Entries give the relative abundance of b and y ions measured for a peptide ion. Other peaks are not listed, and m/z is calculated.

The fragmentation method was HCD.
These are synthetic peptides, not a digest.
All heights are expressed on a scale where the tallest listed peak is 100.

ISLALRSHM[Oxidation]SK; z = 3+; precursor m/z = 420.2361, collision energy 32
mz:147.113 intensity:17 label:y1
mz:201.123 intensity:18 label:b2
mz:234.145 intensity:11 label:y2
mz:381.180 intensity:6 label:y3
mz:381.190 intensity:6 label:y6++
mz:437.732 intensity:5 label:y7++
mz:473.250 intensity:16 label:y8++
mz:529.792 intensity:40 label:y9++
mz:573.308 intensity:100 label:y10++
mz:874.456 intensity:3 label:y7
mz:945.493 intensity:4 label:y8

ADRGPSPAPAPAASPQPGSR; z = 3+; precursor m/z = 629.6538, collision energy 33
mz:175.119 intensity:10 label:y1
mz:187.071 intensity:6 label:b2
mz:321.172 intensity:11 label:y6++
mz:341.169 intensity:9 label:b7++
mz:376.688 intensity:30 label:b8++
mz:416.225 intensity:28 label:y4
mz:425.214 intensity:46 label:b9++
mz:460.733 intensity:24 label:b10++
mz:484.251 intensity:89 label:y10++
mz:509.259 intensity:10 label:b11++
mz:544.284 intensity:7 label:y5
mz:544.778 intensity:10 label:b12++
mz:568.296 intensity:8 label:y12++
mz:580.296 intensity:5 label:b13++
mz:584.279 intensity:21 label:b6
mz:623.812 intensity:4 label:b14++
mz:641.337 intensity:94 label:y6
mz:681.331 intensity:8 label:b7
mz:728.369 intensity:58 label:y7
mz:752.369 intensity:100 label:b8
mz:799.406 intensity:65 label:y8
mz:849.421 intensity:6 label:b9
mz:870.443 intensity:30 label:y9
mz:920.458 intensity:93 label:b10
mz:967.496 intensity:96 label:y10
mz:1038.533 intensity:15 label:y11
mz:1135.585 intensity:7 label:y12
mz:1246.617 intensity:6 label:b14

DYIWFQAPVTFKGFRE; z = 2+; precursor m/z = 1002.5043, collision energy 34
mz:148.060 intensity:1 label:y1
mz:279.098 intensity:100 label:b2
mz:304.162 intensity:5 label:y2
mz:392.182 intensity:83 label:b3
mz:451.230 intensity:3 label:y3
mz:508.251 intensity:20 label:y4
mz:540.795 intensity:9 label:y9++
mz:576.314 intensity:7 label:y10++
mz:578.261 intensity:30 label:b4
mz:636.346 intensity:9 label:y5
mz:640.343 intensity:5 label:y11++
mz:713.878 intensity:10 label:y12++
mz:725.329 intensity:9 label:b5
mz:783.415 intensity:7 label:y6
mz:806.917 intensity:12 label:y13++
mz:853.388 intensity:2 label:b6
mz:863.459 intensity:3 label:y14++
mz:884.462 intensity:10 label:y7
mz:924.425 intensity:5 label:b7
mz:944.991 intensity:1 label:y15++
mz:983.531 intensity:3 label:y8
mz:1080.584 intensity:77 label:y9
mz:1151.621 intensity:35 label:y10
mz:1279.679 intensity:23 label:y11
mz:1426.748 intensity:10 label:y12

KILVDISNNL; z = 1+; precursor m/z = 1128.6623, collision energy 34
mz:242.186 intensity:14 label:b2
mz:246.145 intensity:11 label:y2
mz:355.270 intensity:31 label:b3
mz:360.188 intensity:7 label:y3
mz:447.220 intensity:10 label:y4
mz:454.339 intensity:55 label:b4
mz:560.304 intensity:2 label:y5
mz:569.366 intensity:100 label:b5
mz:675.331 intensity:3 label:y6
mz:682.450 intensity:67 label:b6
mz:769.482 intensity:20 label:b7
mz:774.399 intensity:3 label:y7
mz:883.525 intensity:16 label:b8
mz:887.483 intensity:3 label:y8
mz:997.568 intensity:15 label:b9

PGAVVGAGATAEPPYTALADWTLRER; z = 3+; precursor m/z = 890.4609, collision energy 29
mz:155.081 intensity:12 label:b2
mz:175.119 intensity:8 label:y1
mz:226.119 intensity:49 label:b3
mz:325.187 intensity:75 label:b4
mz:424.255 intensity:34 label:b5
mz:430.741 intensity:15 label:y6++
mz:481.277 intensity:9 label:b6
mz:488.254 intensity:2 label:y7++
mz:552.314 intensity:13 label:b7
mz:609.336 intensity:4 label:b8
mz:666.357 intensity:2 label:y11++
mz:680.373 intensity:8 label:b9
mz:781.420 intensity:5 label:b10
mz:844.941 intensity:60 label:y14++
mz:860.474 intensity:14 label:y6
mz:909.463 intensity:13 label:y15++
mz:944.981 intensity:18 label:y16++
mz:975.501 intensity:2 label:y7
mz:981.500 intensity:6 label:b12
mz:995.505 intensity:23 label:y17++
mz:1031.024 intensity:16 label:y18++
mz:1059.534 intensity:51 label:y19++
mz:1095.053 intensity:19 label:y20++
mz:1123.564 intensity:100 label:y21++
mz:1173.098 intensity:47 label:y22++
mz:1222.632 intensity:8 label:y23++
mz:1286.661 intensity:3 label:y25++
mz:1688.875 intensity:2 label:y14

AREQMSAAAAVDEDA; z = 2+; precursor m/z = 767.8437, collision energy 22
mz:458.719 intensity:27 label:b9++
mz:494.237 intensity:42 label:b10++
mz:543.772 intensity:26 label:b11++
mz:619.257 intensity:28 label:y6
mz:665.806 intensity:24 label:b13++
mz:723.320 intensity:100 label:b14++
mz:774.356 intensity:32 label:b7
mz:845.393 intensity:48 label:b8
mz:916.431 intensity:85 label:b9
mz:987.468 intensity:25 label:b10
mz:1086.536 intensity:39 label:b11

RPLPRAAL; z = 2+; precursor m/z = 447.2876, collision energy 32
mz:132.102 intensity:25 label:y1
mz:203.139 intensity:11 label:y2
mz:254.161 intensity:8 label:b2
mz:310.703 intensity:17 label:b5++
mz:346.222 intensity:2 label:b6++
mz:367.245 intensity:13 label:b3
mz:369.237 intensity:9 label:y7++
mz:381.740 intensity:11 label:b7++
mz:464.298 intensity:5 label:b4
mz:527.330 intensity:28 label:y5
mz:640.414 intensity:10 label:y6
mz:737.467 intensity:100 label:y7